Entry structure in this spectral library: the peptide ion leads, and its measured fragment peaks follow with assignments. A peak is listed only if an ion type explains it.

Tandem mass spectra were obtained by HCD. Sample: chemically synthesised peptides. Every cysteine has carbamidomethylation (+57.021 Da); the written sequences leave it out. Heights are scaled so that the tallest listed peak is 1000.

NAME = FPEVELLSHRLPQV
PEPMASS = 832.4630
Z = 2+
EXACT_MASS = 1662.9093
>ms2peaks
> 120.081;355 <F immonium>
> 217.132;203 <a2>
> 226.118;194 <int. PQ>
> 245.127;218 <b2>
> 326.170;314 <y3-NH3>
> 343.198;936 <y3>
> 358.160;163 <int. EVE>
> 374.170;333 <b3>
> 445.245;159 <a4>
> 455.215;151 <int. PEVE>
> 456.281;226 <y4>
> 473.240;211 <b4>
> 596.339;151 <y10 2+>
> 602.286;299 <b5>
> 612.384;341 <y5>
> 645.882;159 <y11 2+>
> 661.364;182 <b11 2+>
> 687.376;181 <a6>
> 709.898;154 <b12 2+>
> 710.398;347 <y12 2+>
> 715.365;294 <b6>
> 749.444;591 <y6>
> 758.925;652 <y13 2+>
> 773.924;558 <b13 2+>
> 823.446;624 <p-H2O 2+>
> 823.951;710 <p-NH3 2+>
> 836.474;1000 <y7>
> 949.562;662 <y8>
> 1062.643;425 <y9>
> 1191.693;521 <y10>
> 1208.640;220 <b10>
> 1290.758;166 <y11>
> 1321.734;616 <b11>
> 1419.794;201 <y12>
//
Estimated confidence: 0.99

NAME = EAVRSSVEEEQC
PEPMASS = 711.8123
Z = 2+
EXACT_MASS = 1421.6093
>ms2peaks
> 133.043;71 <C(cam) immonium>
> 173.092;24 <a2>
> 179.048;1000 <y1>
> 201.088;48 <b2>
> 240.098;75 <int. EQ-H2O>
> 241.082;64 <int. EE-H2O>
> 258.108;98 <int. EQ>
> 259.092;90 <int. EE>
> 289.096;267 <y2-H2O>
> 290.080;444 <y2-NH3>
> 307.107;385 <y2>
> 369.139;67 <int. EEQ-H2O>
> 370.122;43 <int. EEE-H2O>
> 387.151;56 <int. EEQ>
> 388.135;40 <int. EEE>
> 418.138;99 <y3-H2O>
> 419.123;107 <y3-NH3>
> 436.150;95 <y3>
> 456.255;72 <b4>
> 485.236;50 <b9-H2O 2+>
> 494.240;83 <b9 2+>
> 516.192;44 <int. EEEQ>
> 543.287;30 <b5>
> 547.183;32 <y4-H2O>
> 548.170;27 <y4-NH3>
> 549.754;36 <b10-H2O 2+>
> 558.763;148 <b10 2+>
> 565.192;73 <y4>
> 612.309;32 <b6-H2O>
> 613.784;25 <b11-H2O 2+>
> 614.286;27 <b11-H2O 2+ isotope>
> 622.790;62 <b11 2+>
> 630.321;66 <b6>
> 677.211;26 <y5-NH3>
> 694.241;78 <y5>
> 702.804;88 <p-H2O 2+>
> 703.305;123 <p-NH3 2+>
> 729.389;475 <b7>
> 840.423;129 <b8-H2O>
> 858.432;496 <b8>
> 959.482;34 <a9>
> 969.462;114 <b9-H2O>
> 987.473;580 <b9>
> 1088.525;52 <a10>
> 1098.503;111 <b10-H2O>
> 1116.517;776 <b10>
> 1123.468;49 <y9>
> 1216.572;46 <a11>
> 1226.557;86 <b11-H2O>
> 1244.576;677 <b11>
//
Estimated confidence: 0.99